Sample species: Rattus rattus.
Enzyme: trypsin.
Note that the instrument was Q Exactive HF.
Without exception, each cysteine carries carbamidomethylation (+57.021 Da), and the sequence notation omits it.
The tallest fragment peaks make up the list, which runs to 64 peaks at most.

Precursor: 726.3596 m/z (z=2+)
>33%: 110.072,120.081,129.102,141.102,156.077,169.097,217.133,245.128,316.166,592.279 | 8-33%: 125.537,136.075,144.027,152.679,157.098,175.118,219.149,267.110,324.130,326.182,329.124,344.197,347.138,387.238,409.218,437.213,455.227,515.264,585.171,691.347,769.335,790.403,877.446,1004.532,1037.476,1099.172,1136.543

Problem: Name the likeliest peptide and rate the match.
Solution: APFVCSVVHEGLH, probability 99%

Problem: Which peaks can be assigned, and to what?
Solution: imm(H) (110.072) | imm(F) (120.081) | a2+ (141.102) | y1+ (156.077) | b2+ (169.097) | internal PF-CO (217.133) | internal PF (245.128) | b3+ (316.166) | internal HEG (324.130) | y3+ (326.182) | internal VCS-H2O (329.124) | internal PFV (344.197) | internal VCS (347.138) | y4-H2O+ (437.213) | y4+ (455.227) | y5+ (592.279) | y6+ (691.347) | y8+ (877.446) | y9+ (1037.476) | y10+ (1136.543)

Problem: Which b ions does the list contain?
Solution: b2 and b3.

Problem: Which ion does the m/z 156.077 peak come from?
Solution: The signal at m/z 156.077 corresponds to y1+, namely the last residue (H), charge 1+.

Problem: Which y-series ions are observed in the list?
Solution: y1, y3, y4, y5, y6, y8, y9 and y10.